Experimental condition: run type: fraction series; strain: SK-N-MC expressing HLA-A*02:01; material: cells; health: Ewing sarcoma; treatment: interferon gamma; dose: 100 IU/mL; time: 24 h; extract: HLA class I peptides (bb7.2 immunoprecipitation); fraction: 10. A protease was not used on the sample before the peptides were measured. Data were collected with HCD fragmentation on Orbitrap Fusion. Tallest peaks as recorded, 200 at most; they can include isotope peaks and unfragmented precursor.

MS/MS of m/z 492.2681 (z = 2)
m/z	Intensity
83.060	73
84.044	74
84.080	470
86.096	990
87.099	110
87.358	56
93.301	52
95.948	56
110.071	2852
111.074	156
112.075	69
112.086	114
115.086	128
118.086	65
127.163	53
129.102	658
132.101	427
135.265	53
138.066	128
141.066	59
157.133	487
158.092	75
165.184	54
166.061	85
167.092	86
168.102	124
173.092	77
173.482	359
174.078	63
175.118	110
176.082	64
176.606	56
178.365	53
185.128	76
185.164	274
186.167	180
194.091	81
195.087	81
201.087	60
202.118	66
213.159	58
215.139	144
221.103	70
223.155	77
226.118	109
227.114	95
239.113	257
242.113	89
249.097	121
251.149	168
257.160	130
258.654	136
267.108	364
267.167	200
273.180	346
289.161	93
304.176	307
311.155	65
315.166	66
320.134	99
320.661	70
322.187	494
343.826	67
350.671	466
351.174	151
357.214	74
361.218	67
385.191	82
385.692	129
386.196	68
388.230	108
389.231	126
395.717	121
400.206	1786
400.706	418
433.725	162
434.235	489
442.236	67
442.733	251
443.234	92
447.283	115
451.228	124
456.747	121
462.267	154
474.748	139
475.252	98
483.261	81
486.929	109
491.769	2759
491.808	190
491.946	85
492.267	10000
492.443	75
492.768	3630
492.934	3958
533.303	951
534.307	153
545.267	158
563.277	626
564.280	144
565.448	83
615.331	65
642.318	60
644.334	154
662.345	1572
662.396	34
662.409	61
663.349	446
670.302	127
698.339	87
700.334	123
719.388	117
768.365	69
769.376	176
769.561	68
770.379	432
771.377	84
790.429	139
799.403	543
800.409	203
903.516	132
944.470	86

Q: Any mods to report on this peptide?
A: No.

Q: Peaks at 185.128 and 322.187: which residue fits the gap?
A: gap=137.059; residue=histidine (H); residue mass=137.059

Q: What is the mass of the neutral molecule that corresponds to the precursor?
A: Take the m/z, subtract 1.00728, multiply what remains by 2, and you get 982.522 Da.

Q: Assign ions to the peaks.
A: 492.267 is prec++, 492.768 is prec++ isotope, 110.071 is imm. H, 400.206 is y7++, 662.345 is y6, 86.096 is imm. L/I, 533.303 is y5, 799.403 is y7, 322.187 is b3, 157.133 is a2, 663.349 is y6 isotope, 400.706 is y7++ isotope, 267.108 is int HE, 304.176 is b3-H2O, 239.113 is int HE-CO, 800.409 is y7 isotope, 251.149 is int LH, 433.725 is b8++, 111.074 is imm. H isotope, 462.267 is y4, 644.334 is y6-H2O, 534.307 is y5 isotope, 257.160 is y2-NH3, 451.228 is b4, 456.747 is y8++, 249.097 is int HE-H2O, 112.086 is imm. R-NH3, 87.099 is imm. L/I isotope, 226.118 is b4++, 483.261 is prec-H2O++, 173.092 is int AT, 223.155 is int LH-CO, 185.128 is b2, 84.044 is imm. E-H2O, 361.218 is y3, 118.086 is y1, 201.087 is int EA

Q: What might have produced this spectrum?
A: ALHEATSRV
Estimated probability: 99%